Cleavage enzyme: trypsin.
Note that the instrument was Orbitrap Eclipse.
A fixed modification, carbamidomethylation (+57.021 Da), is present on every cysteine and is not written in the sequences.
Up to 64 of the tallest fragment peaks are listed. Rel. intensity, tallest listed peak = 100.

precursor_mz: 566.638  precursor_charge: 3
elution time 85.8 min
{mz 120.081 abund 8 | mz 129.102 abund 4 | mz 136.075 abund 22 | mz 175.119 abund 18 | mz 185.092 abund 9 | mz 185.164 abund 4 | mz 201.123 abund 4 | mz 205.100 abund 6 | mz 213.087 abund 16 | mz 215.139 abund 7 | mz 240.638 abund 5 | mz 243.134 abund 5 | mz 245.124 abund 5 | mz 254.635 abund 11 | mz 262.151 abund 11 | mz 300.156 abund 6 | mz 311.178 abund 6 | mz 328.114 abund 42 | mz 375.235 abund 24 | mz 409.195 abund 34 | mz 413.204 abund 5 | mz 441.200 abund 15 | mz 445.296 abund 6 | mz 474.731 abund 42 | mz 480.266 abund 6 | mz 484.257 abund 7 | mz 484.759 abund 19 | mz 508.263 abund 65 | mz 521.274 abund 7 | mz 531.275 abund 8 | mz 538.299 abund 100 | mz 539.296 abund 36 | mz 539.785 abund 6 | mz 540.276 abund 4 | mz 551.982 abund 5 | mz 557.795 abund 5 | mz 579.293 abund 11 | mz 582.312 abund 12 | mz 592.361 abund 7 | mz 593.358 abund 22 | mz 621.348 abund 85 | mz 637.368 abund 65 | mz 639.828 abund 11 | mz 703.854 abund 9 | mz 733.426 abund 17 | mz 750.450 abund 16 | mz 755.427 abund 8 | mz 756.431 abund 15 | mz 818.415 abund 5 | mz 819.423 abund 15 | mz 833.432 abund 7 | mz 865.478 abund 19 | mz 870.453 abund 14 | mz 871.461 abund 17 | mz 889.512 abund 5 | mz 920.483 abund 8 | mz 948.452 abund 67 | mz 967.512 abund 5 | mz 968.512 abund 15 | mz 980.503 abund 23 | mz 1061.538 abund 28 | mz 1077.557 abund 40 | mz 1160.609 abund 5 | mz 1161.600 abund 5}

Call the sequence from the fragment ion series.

With m/z 566.638 and charge 3+, the precursor has a neutral mass of 1696.892 Da.

y ladder, starting at 19.018 for water plus a proton, read from the C-terminus:
y1 175.119: +156.101 = R
y2 262.151: +87.032 = S
y3 375.235: +113.084 = L/I
y4 538.299: +163.064 = Y
y5 637.368: +99.069 = V
y6 750.450: +113.082 = L/I
y7 865.478: +115.028 = D
y8 980.503: +115.025 = D
y9 1077.557: +97.054 = P
Step from the final y ion to the whole peptide (MH+): 620.34 = a gap, left open

b series | from N-terminus | start H+ (1.007):
b? 409.195: +408.188 = a gap, left open
b? 508.263: +99.068 = V
b? 621.348: +113.085 = L/I
b? 833.432: +212.084 = a mass that would fit D + P
b? 948.452: +115.020 = D
b? 1061.538: +113.086 = L/I
b? 1160.609: +99.071 = V

Together the steps give [gap 408.188]VLPDDLVYLSR, with each open stretch written as its mass. Each L may be isoleucine.

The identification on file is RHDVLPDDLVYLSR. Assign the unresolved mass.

Gap 408.188 -> RHD (408.187)
The whole peptide comes to 1696.890 Da, against 1696.892 measured.

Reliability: firm, 99%
Peak identities:
imm Y: 136.075
y1: 175.119
PD-CO internal: 185.092
LS internal: 201.123
b3++: 205.100
PD internal: 213.087
y2-NH3: 245.124
b4++: 254.635
y2: 262.151
b5++: 311.178
PDD internal: 328.114
y3: 375.235
b3: 409.195
LPDD internal: 441.200
b8++: 474.731
a4: 480.266
b4: 508.263
y4-NH3: 521.274
b9++: 531.275
y4: 538.299
b5: 621.348
y5: 637.368
y6-NH3: 733.426
y6: 750.450
b7: 833.432
y7: 865.478
b8: 948.452
y8: 980.503
b9: 1061.538
y9: 1077.557
b10: 1160.609